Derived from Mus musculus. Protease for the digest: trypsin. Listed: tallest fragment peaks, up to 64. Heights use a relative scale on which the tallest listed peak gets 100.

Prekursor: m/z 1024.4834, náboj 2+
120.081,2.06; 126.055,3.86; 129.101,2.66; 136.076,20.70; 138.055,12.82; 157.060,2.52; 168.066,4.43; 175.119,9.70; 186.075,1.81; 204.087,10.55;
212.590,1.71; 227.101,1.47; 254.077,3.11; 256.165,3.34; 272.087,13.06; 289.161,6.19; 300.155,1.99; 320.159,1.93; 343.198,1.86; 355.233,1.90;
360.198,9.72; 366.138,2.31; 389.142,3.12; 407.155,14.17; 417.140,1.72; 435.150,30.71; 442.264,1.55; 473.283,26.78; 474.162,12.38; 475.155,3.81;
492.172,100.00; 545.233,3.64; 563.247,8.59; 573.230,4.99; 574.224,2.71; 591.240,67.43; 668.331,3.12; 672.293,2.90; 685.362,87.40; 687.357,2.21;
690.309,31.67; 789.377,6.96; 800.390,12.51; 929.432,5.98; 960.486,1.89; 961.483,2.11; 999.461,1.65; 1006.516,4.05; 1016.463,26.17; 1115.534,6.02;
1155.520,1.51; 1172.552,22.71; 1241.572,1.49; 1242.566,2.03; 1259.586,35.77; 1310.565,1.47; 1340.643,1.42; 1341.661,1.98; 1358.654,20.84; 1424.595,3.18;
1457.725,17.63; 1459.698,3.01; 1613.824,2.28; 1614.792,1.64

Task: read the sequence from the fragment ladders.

Precursor at m/z 1024.4834 and 2+, hence neutral mass 2046.952 Da.

We read the y series from the C-terminus, starting from water plus a proton (19.018):
y1 175.119: +156.101 = R
y2 289.161: +114.042 = N
y3 360.198: +71.037 = A
y4 473.283: +113.085 = L/I
y6 685.362: +212.079 = perhaps D + P (order unknown)
y7 800.390: +115.028 = D
y8 929.432: +129.042 = E
y9 1016.463: +87.031 = S
y10 1115.534: +99.071 = V
y11 1172.552: +57.018 = G
y12 1259.586: +87.034 = S
y13 1358.654: +99.068 = V
y14 1457.725: +99.071 = V
y? 1613.824: +156.099 = perhaps R, or G + V (order unknown)
How far from the last y ion to MH+? 434.14 = a gap, not read here

b-ion ladder, read starting at the N-terminus, from a single proton (1.007):
b1 157.060: +156.053 = Q with the terminal +27.99
b2 272.087: +115.027 = D
b3 435.150: +163.063 = Y
b4 492.172: +57.022 = G
b5 591.240: +99.068 = V
b6 690.309: +99.069 = V
b7 789.377: +99.068 = V

Reading, N- to C-terminus: [Formyl]-QDYGVVVSGVSED<212.079>LANR (unresolved stretches are given as masses). L is written for L/I.

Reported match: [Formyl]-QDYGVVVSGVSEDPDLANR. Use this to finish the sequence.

212.079: PD, 212.080 by calculation
Its calculated mass is 2046.949 Da, and the precursor gives 2046.952.

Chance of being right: 90%
Peak annotations:
m/z 136.076: imm(Y)
m/z 157.060: b1
m/z 175.119: y1
m/z 254.077: b2-H2O
m/z 256.165: GVV internal
m/z 272.087: b2
m/z 289.161: y2
m/z 300.155: DLA internal
m/z 320.159: YGV internal
m/z 343.198: VVSG internal
m/z 355.233: GVVV internal
m/z 360.198: y3
m/z 407.155: a3
m/z 417.140: b3-H2O
m/z 435.150: b3
m/z 473.283: y4
m/z 474.162: b4-H2O
m/z 492.172: b4
m/z 563.247: a5
m/z 573.230: b5-H2O
m/z 591.240: b5
m/z 668.331: y6-NH3
m/z 672.293: b6-H2O
m/z 685.362: y6
m/z 690.309: b6
m/z 789.377: b7
m/z 800.390: y7
m/z 929.432: y8
m/z 1016.463: y9
m/z 1115.534: y10
m/z 1155.520: y11-NH3
m/z 1172.552: y11
m/z 1241.572: y12-H2O
m/z 1242.566: y12-NH3
m/z 1259.586: y12
m/z 1340.643: y13-H2O
m/z 1358.654: y13
m/z 1457.725: y14
m/z 1613.824: y16